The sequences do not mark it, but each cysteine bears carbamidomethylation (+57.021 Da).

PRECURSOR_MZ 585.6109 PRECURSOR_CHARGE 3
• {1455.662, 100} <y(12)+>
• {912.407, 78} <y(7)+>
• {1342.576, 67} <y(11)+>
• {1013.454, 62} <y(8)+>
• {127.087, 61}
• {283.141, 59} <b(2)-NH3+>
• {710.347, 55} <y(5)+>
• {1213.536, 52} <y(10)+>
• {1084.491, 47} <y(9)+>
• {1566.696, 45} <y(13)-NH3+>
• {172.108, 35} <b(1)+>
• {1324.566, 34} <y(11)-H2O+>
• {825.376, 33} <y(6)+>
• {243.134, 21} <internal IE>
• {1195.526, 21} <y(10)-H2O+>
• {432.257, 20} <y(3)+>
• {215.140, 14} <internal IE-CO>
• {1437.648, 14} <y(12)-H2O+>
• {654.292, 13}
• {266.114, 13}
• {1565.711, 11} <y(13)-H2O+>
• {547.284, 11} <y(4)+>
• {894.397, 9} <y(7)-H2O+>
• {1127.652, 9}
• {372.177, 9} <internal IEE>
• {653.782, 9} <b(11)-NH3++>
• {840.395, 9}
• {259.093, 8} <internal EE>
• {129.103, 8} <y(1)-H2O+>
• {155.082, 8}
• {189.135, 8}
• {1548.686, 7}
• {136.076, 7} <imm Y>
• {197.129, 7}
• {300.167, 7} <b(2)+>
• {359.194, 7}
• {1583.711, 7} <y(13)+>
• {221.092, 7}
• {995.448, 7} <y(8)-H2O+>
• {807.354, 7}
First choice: [+43.0058]-KQIEEATSDYDREK
Confidence in the match: probable, 85%
Alternative assignments: K[+43.0058]QIEEATSDYDREK - outside chance, 5%
Localization is not certain.
PTMs: carbamylation on the N-terminus
Elemental formula: C72H115N21O30
Theoretical neutral mass: 1753.8119 Da
Error: -0.6 ppm
Intensity explained: 85%
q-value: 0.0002
Measured neutral mass: 1753.811 Da

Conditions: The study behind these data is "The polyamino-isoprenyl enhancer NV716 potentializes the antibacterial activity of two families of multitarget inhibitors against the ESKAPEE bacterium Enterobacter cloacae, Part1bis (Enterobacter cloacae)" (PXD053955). Taxonomy: Enterobacter cloacae. Recorded for this sample: strain: ATCC 23355; material: cell lysate; extract: streptavidin enrichment of click-labelled proteins. The digesting enzyme was trypsin. Data acquired on Q Exactive Plus. Where isotope peaks gave a fragment's charge, it was converted to its singly charged m/z.